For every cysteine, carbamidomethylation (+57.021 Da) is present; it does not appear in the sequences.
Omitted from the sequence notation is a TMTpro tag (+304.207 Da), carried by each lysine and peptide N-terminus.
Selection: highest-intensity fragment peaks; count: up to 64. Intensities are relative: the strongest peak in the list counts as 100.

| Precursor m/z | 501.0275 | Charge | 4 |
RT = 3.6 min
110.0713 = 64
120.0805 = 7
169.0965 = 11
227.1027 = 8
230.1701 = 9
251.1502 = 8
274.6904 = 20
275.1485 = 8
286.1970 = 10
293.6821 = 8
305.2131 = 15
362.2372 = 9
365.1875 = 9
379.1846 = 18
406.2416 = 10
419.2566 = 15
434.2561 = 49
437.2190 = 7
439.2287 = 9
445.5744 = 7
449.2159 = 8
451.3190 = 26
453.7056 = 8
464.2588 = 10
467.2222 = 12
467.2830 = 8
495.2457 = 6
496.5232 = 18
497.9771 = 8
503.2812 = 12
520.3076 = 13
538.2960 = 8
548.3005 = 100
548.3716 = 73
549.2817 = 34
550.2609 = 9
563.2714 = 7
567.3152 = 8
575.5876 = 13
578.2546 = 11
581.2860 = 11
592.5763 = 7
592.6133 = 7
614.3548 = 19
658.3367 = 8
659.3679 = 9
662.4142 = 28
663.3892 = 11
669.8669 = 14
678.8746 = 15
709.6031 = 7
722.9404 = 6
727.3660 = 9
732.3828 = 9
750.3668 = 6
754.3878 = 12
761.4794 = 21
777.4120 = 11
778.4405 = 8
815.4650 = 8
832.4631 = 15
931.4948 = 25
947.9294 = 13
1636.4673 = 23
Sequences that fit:
* ENPETDLHVNPK - 99%
Precursor error: -0.8 ppm | Share of listed intensity explained: 52% | Protein's organism: Homo sapiens | Observed mass: 2000.081 Da | Peptide ends: one end was not made by the enzyme
Interpreted peaks: 110.0713 is H immonium, 227.1027 is int(PE), 251.1502 is int(LH), 274.6904 is y2²⁺, 305.2131 is intact tag, 434.2561 is b1, 451.3190 is y1, 464.2588 is int(LHVN), 467.2222 is int(TDLH), 496.5232 is parent-H2O⁴⁺, 520.3076 is a2, 548.3005 is b2, 548.3716 is y2, 614.3548 is y8²⁺, 662.4142 is y3, 669.8669 is y9-H2O²⁺, 678.8746 is y9²⁺, 727.3660 is b10²⁺, 761.4794 is y4

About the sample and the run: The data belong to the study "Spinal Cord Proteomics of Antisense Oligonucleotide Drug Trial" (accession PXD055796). Sample species: Homo sapiens. Experimental condition: run type: fraction series; material: spinal cord tissue; extract: high-pH reversed-phase peptide fraction; fraction: 55. The digestion used trypsin. MS instrument: Orbitrap Astral | fragmentation: HCD.